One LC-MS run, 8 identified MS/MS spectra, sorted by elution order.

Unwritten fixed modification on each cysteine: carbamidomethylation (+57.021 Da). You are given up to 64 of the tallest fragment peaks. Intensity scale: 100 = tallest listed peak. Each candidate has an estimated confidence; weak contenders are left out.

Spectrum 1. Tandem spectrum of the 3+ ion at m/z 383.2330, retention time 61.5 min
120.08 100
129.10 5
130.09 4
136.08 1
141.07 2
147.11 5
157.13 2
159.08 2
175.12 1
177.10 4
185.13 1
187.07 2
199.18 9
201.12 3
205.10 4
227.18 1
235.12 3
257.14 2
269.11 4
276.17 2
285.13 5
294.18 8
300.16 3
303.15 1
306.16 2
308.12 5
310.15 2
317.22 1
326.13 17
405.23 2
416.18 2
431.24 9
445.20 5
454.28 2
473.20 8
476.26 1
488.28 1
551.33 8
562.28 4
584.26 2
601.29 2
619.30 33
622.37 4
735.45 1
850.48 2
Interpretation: LIADIAPHAVK, probability 90%
Marked peaks:
120.08 100 unknown
129.10 5 y1-H2O+
130.09 4 y1-NH3+
136.08 1 unknown
141.07 2 unknown
147.11 5 y1+
157.13 2 unknown
159.08 2 unknown
175.12 1 unknown
177.10 4 unknown
185.13 1 unknown
187.07 2 unknown
199.18 9 a2+
201.12 3 unknown
205.10 4 unknown
227.18 1 b2+
235.12 3 unknown
257.14 2 unknown
269.11 4 unknown
276.17 2 y5++
285.13 5 unknown
294.18 8 unknown
300.16 3 unknown
303.15 1 unknown
306.16 2 unknown
308.12 5 unknown
310.15 2 unknown
317.22 1 y3+
326.13 17 unknown
405.23 2 unknown
416.18 2 unknown
431.24 9 unknown
445.20 5 unknown
454.28 2 y4+
473.20 8 unknown
476.26 1 unknown
488.28 1 unknown
551.33 8 y5+
562.28 4 unknown
584.26 2 unknown
601.29 2 unknown
619.30 33 unknown
622.37 4 y6+
735.45 1 y7+
850.48 2 y8+

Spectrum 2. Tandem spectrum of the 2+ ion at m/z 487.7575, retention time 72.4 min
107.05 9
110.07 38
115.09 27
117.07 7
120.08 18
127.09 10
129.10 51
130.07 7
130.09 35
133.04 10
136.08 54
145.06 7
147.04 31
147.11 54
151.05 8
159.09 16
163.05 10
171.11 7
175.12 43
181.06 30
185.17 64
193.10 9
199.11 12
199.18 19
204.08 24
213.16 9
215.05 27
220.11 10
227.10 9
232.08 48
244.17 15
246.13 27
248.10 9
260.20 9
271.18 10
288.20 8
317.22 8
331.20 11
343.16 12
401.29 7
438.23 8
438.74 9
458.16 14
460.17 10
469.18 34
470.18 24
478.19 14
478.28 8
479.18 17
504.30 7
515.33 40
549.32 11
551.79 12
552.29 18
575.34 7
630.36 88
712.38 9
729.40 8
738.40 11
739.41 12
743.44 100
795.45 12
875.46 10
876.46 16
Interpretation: ACIDNLLR, probability 99%
Marked peaks:
107.05 9 unknown
110.07 38 unknown
115.09 27 unknown
117.07 7 unknown
120.08 18 unknown
127.09 10 unknown
129.10 51 unknown
130.07 7 unknown
130.09 35 unknown
133.04 10 immonium C(cam)
136.08 54 unknown
145.06 7 unknown
147.04 31 unknown
147.11 54 unknown
151.05 8 unknown
159.09 16 unknown
163.05 10 unknown
171.11 7 unknown
175.12 43 y1+
181.06 30 unknown
185.17 64 unknown
193.10 9 unknown
199.11 12 unknown
199.18 19 unknown
204.08 24 a2+
213.16 9 unknown
215.05 27 unknown
220.11 10 unknown
227.10 9 unknown
232.08 48 b2+
244.17 15 unknown
246.13 27 unknown
248.10 9 unknown
260.20 9 unknown
271.18 10 y2-NH3+
288.20 8 y2+
317.22 8 unknown
331.20 11 unknown
343.16 12 internal IDN
401.29 7 y3+
438.23 8 unknown
438.74 9 unknown
458.16 14 unknown
460.17 10 unknown
469.18 34 unknown
470.18 24 unknown
478.19 14 unknown
478.28 8 unknown
479.18 17 unknown
504.30 7 unknown
515.33 40 y4+
549.32 11 unknown
551.79 12 unknown
552.29 18 unknown
575.34 7 unknown
630.36 88 y5+
712.38 9 unknown
729.40 8 unknown
738.40 11 unknown
739.41 12 unknown
743.44 100 y6+
795.45 12 unknown
875.46 10 unknown
876.46 16 unknown

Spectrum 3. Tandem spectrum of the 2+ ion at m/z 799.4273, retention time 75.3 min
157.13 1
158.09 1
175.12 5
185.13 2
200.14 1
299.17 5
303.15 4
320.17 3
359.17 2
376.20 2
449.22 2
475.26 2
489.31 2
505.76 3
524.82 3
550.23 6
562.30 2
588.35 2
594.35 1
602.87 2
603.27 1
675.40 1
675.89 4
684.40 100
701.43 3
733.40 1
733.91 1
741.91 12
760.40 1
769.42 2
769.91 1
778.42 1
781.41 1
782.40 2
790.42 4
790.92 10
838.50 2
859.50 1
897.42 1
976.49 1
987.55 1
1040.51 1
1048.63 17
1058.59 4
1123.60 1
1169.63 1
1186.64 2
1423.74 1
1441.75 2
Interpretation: DDYRPLHLIVGSGR, probability 99%
Marked peaks:
157.13 1 unknown
158.09 1 y1-NH3+
175.12 5 y1+
185.13 2 unknown
200.14 1 unknown
299.17 5 unknown
303.15 4 unknown
320.17 3 internal YR
359.17 2 y4-NH3+
376.20 2 y4+
449.22 2 b7++
475.26 2 y5+
489.31 2 unknown
505.76 3 b8++
524.82 3 y10++
550.23 6 b4+
562.30 2 b9++
588.35 2 y6+
594.35 1 y11-NH3++
602.87 2 y11++
603.27 1 unknown
675.40 1 y12-H2O++
675.89 4 y12-NH3++
684.40 100 y12++
701.43 3 y7+
733.40 1 y13-NH3++
733.91 1 unknown
741.91 12 y13++
760.40 1 unknown
769.42 2 unknown
769.91 1 unknown
778.42 1 unknown
781.41 1 unknown
782.40 2 unknown
790.42 4 precursor-H2O++
790.92 10 precursor-NH3++
838.50 2 unknown
859.50 1 unknown
897.42 1 b7+
976.49 1 unknown
987.55 1 unknown
1040.51 1 unknown
1048.63 17 y10+
1058.59 4 unknown
1123.60 1 b9+
1169.63 1 unknown
1186.64 2 unknown
1423.74 1 b13+
1441.75 2 unknown

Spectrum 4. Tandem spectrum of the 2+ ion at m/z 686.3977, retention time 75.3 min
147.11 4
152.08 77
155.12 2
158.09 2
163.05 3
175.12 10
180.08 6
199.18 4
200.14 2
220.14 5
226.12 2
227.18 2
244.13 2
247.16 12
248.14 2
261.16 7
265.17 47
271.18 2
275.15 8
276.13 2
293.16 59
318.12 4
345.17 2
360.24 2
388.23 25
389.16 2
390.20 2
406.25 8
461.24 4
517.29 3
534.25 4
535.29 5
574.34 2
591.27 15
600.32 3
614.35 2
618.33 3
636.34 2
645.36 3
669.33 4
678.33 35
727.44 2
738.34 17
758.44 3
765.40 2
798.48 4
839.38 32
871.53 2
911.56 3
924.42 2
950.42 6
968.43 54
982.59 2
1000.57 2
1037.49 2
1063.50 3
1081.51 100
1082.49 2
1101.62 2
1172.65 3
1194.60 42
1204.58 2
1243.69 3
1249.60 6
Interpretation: KAATELLALAENK, probability 90%
Marked peaks:
147.11 4 y1+
152.08 77 unknown
155.12 2 unknown
158.09 2 unknown
163.05 3 unknown
175.12 10 unknown
180.08 6 unknown
199.18 4 unknown
200.14 2 b2+
220.14 5 unknown
226.12 2 unknown
227.18 2 unknown
244.13 2 y2-NH3+
247.16 12 unknown
248.14 2 unknown
261.16 7 y2+
265.17 47 unknown
271.18 2 b3+
275.15 8 unknown
276.13 2 unknown
293.16 59 unknown
318.12 4 unknown
345.17 2 unknown
360.24 2 unknown
388.23 25 unknown
389.16 2 unknown
390.20 2 y3+
406.25 8 unknown
461.24 4 y4+
517.29 3 unknown
534.25 4 unknown
535.29 5 unknown
574.34 2 unknown
591.27 15 unknown
600.32 3 unknown
614.35 2 b6+
618.33 3 unknown
636.34 2 unknown
645.36 3 y6+
669.33 4 unknown
678.33 35 unknown
727.44 2 b7+
738.34 17 unknown
758.44 3 y7+
765.40 2 unknown
798.48 4 b8+
839.38 32 unknown
871.53 2 y8+
911.56 3 b9+
924.42 2 unknown
950.42 6 unknown
968.43 54 unknown
982.59 2 b10+
1000.57 2 y9+
1037.49 2 unknown
1063.50 3 unknown
1081.51 100 unknown
1082.49 2 unknown
1101.62 2 y10+
1172.65 3 y11+
1194.60 42 unknown
1204.58 2 unknown
1243.69 3 y12+
1249.60 6 unknown

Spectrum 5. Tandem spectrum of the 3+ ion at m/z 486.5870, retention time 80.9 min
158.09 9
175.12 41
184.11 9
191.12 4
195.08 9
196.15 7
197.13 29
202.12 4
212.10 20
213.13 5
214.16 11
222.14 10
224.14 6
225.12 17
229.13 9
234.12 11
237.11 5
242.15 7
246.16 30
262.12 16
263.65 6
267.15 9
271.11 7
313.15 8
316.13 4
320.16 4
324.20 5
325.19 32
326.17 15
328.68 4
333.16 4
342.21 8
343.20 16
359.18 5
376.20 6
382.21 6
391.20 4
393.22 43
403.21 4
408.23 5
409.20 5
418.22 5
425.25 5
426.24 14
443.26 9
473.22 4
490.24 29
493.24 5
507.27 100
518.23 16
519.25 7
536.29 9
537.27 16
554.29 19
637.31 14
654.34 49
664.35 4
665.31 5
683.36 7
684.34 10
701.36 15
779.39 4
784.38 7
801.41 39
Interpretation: KWNHLDFVWGR, probability 90%
Marked peaks:
158.09 9 b2++
175.12 41 y1+
184.11 9 unknown
191.12 4 unknown
195.08 9 unknown
196.15 7 unknown
197.13 29 unknown
202.12 4 unknown
212.10 20 unknown
213.13 5 unknown
214.16 11 unknown
222.14 10 unknown
224.14 6 unknown
225.12 17 unknown
229.13 9 unknown
234.12 11 unknown
237.11 5 unknown
242.15 7 unknown
246.16 30 unknown
262.12 16 unknown
263.65 6 unknown
267.15 9 unknown
271.11 7 unknown
313.15 8 unknown
316.13 4 unknown
320.16 4 unknown
324.20 5 unknown
325.19 32 unknown
326.17 15 unknown
328.68 4 unknown
333.16 4 unknown
342.21 8 unknown
343.20 16 unknown
359.18 5 unknown
376.20 6 unknown
382.21 6 unknown
391.20 4 unknown
393.22 43 unknown
403.21 4 unknown
408.23 5 unknown
409.20 5 unknown
418.22 5 y3+
425.25 5 unknown
426.24 14 unknown
443.26 9 unknown
473.22 4 unknown
490.24 29 unknown
493.24 5 unknown
507.27 100 unknown
518.23 16 unknown
519.25 7 unknown
536.29 9 unknown
537.27 16 unknown
554.29 19 unknown
637.31 14 unknown
654.34 49 unknown
664.35 4 y5+
665.31 5 unknown
683.36 7 unknown
684.34 10 unknown
701.36 15 unknown
779.39 4 y6+
784.38 7 unknown
801.41 39 unknown

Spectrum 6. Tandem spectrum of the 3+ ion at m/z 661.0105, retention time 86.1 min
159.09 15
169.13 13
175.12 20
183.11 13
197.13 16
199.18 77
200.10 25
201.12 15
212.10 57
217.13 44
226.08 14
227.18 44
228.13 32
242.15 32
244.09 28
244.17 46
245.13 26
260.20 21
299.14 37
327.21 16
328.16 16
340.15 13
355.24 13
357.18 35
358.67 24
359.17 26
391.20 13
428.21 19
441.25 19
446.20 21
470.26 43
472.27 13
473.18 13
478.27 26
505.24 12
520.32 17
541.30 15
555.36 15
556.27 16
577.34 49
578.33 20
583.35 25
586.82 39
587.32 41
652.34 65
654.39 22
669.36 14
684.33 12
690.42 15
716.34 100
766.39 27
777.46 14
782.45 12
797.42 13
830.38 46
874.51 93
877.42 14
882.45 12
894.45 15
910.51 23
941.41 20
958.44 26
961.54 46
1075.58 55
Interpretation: ILQDIAQQLQNPNNM[Oxidation]PK, probability 99%
Marked peaks:
159.09 15 unknown
169.13 13 unknown
175.12 20 unknown
183.11 13 unknown
197.13 16 unknown
199.18 77 a2+
200.10 25 unknown
201.12 15 unknown
212.10 57 unknown
217.13 44 unknown
226.08 14 unknown
227.18 44 b2+
228.13 32 unknown
242.15 32 unknown
244.09 28 unknown
244.17 46 y2+
245.13 26 unknown
260.20 21 unknown
299.14 37 unknown
327.21 16 y3-CH4SO+
328.16 16 internal AQQ
340.15 13 unknown
355.24 13 b3+
357.18 35 internal LQD
358.67 24 y6++
359.17 26 unknown
391.20 13 y3+
428.21 19 internal QDIA
441.25 19 y4-CH4SO+
446.20 21 unknown
470.26 43 b4+
472.27 13 unknown
473.18 13 internal PNNM[Oxidation]
478.27 26 unknown
505.24 12 y4+
520.32 17 unknown
541.30 15 unknown
555.36 15 unknown
556.27 16 unknown
577.34 49 unknown
578.33 20 unknown
583.35 25 b5+
586.82 39 unknown
587.32 41 unknown
652.34 65 y6-CH4SO+
654.39 22 b6+
669.36 14 unknown
684.33 12 unknown
690.42 15 unknown
716.34 100 y6+
766.39 27 y7-CH4SO+
777.46 14 unknown
782.45 12 b7+
797.42 13 unknown
830.38 46 y7+
874.51 93 unknown
877.42 14 unknown
882.45 12 unknown
894.45 15 y8-CH4SO+
910.51 23 b8+
941.41 20 y8-NH3+
958.44 26 y8+
961.54 46 unknown
1075.58 55 unknown
Likely interfering peptide: FPNSPSIGPYLK (2+), giving b2+ (245.13), y2+ (260.20), b3+ (359.17), b4+ (446.20), y4+ (520.32), y5+ (577.34), y6+ (690.42), y7+ (777.46), y8+ (874.51), y9+ (961.54), y10+ (1075.58)

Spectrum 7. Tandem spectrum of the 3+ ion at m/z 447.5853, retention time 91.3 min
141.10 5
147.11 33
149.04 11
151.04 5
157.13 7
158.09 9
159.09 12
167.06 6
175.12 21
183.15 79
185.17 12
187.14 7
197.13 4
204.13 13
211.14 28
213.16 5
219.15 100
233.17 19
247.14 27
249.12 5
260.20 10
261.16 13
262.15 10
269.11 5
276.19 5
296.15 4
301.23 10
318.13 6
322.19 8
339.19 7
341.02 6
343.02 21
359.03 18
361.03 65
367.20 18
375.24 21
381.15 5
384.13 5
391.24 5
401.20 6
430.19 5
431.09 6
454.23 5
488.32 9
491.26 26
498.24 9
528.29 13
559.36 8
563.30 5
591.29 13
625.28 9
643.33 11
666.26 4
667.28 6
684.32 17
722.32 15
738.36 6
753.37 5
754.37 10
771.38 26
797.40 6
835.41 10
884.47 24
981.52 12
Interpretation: FVLPLQDHMIK, probability 99%
Marked peaks:
141.10 5 unknown
147.11 33 y1+
149.04 11 unknown
151.04 5 unknown
157.13 7 unknown
158.09 9 unknown
159.09 12 unknown
167.06 6 unknown
175.12 21 unknown
183.15 79 unknown
185.17 12 unknown
187.14 7 unknown
197.13 4 unknown
204.13 13 unknown
211.14 28 unknown
213.16 5 unknown
219.15 100 a2+
233.17 19 unknown
247.14 27 b2+
249.12 5 unknown
260.20 10 y2+
261.16 13 unknown
262.15 10 unknown
269.11 5 unknown
276.19 5 unknown
296.15 4 unknown
301.23 10 unknown
318.13 6 unknown
322.19 8 unknown
339.19 7 unknown
341.02 6 unknown
343.02 21 unknown
359.03 18 unknown
361.03 65 unknown
367.20 18 unknown
375.24 21 unknown
381.15 5 internal QDH
384.13 5 internal DHM
391.24 5 y3+
401.20 6 unknown
430.19 5 unknown
431.09 6 unknown
454.23 5 internal PLQD
488.32 9 unknown
491.26 26 y8++
498.24 9 unknown
528.29 13 y4+
559.36 8 unknown
563.30 5 unknown
591.29 13 internal PLQDH
625.28 9 unknown
643.33 11 y5+
666.26 4 unknown
667.28 6 unknown
684.32 17 unknown
722.32 15 unknown
738.36 6 unknown
753.37 5 y6-H2O+
754.37 10 unknown
771.38 26 y6+
797.40 6 unknown
835.41 10 unknown
884.47 24 y7+
981.52 12 y8+

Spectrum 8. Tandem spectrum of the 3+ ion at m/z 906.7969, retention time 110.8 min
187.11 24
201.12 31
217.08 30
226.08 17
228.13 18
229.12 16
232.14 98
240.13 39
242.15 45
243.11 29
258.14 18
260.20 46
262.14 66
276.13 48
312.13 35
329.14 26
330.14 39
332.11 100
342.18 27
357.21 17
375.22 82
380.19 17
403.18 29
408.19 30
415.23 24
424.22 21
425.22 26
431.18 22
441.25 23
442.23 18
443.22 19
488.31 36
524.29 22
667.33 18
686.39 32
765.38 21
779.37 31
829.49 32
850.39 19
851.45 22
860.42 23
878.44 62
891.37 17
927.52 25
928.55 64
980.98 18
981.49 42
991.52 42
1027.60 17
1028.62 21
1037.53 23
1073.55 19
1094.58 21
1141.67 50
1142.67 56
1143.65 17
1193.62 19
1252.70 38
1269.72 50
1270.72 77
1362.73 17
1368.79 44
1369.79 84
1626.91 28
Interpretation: GLFQQAILQSGSSLNHWAIEYDIK, probability 90%
Marked peaks:
187.11 24 unknown
201.12 31 unknown
217.08 30 unknown
226.08 17 unknown
228.13 18 unknown
229.12 16 unknown
232.14 98 unknown
240.13 39 unknown
242.15 45 unknown
243.11 29 unknown
258.14 18 unknown
260.20 46 y2+
262.14 66 unknown
276.13 48 unknown
312.13 35 unknown
329.14 26 unknown
330.14 39 unknown
332.11 100 unknown
342.18 27 unknown
357.21 17 y3-H2O+
375.22 82 y3+
380.19 17 unknown
403.18 29 unknown
408.19 30 unknown
415.23 24 unknown
424.22 21 unknown
425.22 26 unknown
431.18 22 unknown
441.25 23 unknown
442.23 18 unknown
443.22 19 unknown
488.31 36 unknown
524.29 22 unknown
667.33 18 y5+
686.39 32 unknown
765.38 21 unknown
779.37 31 unknown
829.49 32 unknown
850.39 19 unknown
851.45 22 y7+
860.42 23 y15++
878.44 62 unknown
891.37 17 unknown
927.52 25 unknown
928.55 64 unknown
980.98 18 y17++
981.49 42 unknown
991.52 42 unknown
1027.60 17 unknown
1028.62 21 unknown
1037.53 23 y8+
1073.55 19 unknown
1094.58 21 unknown
1141.67 50 unknown
1142.67 56 unknown
1143.65 17 unknown
1193.62 19 unknown
1252.70 38 unknown
1269.72 50 unknown
1270.72 77 unknown
1362.73 17 unknown
1368.79 44 unknown
1369.79 84 unknown
1626.91 28 unknown

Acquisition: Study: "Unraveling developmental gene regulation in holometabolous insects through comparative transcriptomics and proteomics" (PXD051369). The sample is from Bombyx mori. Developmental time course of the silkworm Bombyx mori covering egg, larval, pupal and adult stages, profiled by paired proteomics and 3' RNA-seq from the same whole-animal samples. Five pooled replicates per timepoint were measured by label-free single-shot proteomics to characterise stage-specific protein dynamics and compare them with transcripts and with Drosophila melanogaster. Proteins were digested with trypsin. Precursors were fragmented using HCD; instrument: Orbitrap Exploris 480.